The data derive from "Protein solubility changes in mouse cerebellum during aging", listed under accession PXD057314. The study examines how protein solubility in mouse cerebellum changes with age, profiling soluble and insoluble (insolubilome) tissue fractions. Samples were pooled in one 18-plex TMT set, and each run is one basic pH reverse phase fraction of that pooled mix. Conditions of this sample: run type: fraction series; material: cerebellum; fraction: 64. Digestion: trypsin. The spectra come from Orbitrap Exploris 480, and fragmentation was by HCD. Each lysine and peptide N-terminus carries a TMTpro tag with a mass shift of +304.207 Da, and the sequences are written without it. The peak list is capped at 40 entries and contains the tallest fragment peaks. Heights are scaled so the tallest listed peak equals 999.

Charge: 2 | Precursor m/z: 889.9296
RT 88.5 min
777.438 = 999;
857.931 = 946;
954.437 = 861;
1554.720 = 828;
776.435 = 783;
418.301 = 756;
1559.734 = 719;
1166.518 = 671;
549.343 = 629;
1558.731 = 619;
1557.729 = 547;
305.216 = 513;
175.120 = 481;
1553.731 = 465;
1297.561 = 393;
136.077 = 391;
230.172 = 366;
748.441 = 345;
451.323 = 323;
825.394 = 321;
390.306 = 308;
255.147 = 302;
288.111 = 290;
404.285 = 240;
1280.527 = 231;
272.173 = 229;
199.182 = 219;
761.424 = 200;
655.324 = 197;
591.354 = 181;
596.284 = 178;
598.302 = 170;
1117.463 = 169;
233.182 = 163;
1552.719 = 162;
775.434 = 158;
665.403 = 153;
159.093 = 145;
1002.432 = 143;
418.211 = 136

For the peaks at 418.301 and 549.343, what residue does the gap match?
Gap of 131.042 observed, consistent with residue mass 131.040 for methionine (M).

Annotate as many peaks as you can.
- 175.120: y(1) +R
- 272.173: y(2) +P
- 598.302: y(4) +YY
- 418.301: b(1) +L
- 549.343: b(2) +M
- 761.424: b(4) +PD
- 255.147: y(2)-NH3
- 418.211: y(3)-NH3
- 825.394: y(7)-CH4SO
- 954.437: y(8)-CH4SO
- 1166.518: y(10)-CH4SO
- 1297.561: y(11)-CH4SO
- 390.306: a(1)
- 857.931: prec-CH4SO²⁺
- 136.077: Imm-Y
- 305.216: whole tag

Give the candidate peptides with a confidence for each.
LMPDEGSM(+15.99)YYPR (almost certain, 98%)

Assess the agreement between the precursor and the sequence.
m/z calculated: 889.9243. Resulting error: +6.0 ppm.

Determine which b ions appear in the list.
b1, b2 and b4.

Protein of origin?
Ganglioside-induced differentiation-associated protein 1 (Gdap1, O88741), residues 109 to 120.

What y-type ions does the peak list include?
y1, y2 and y4.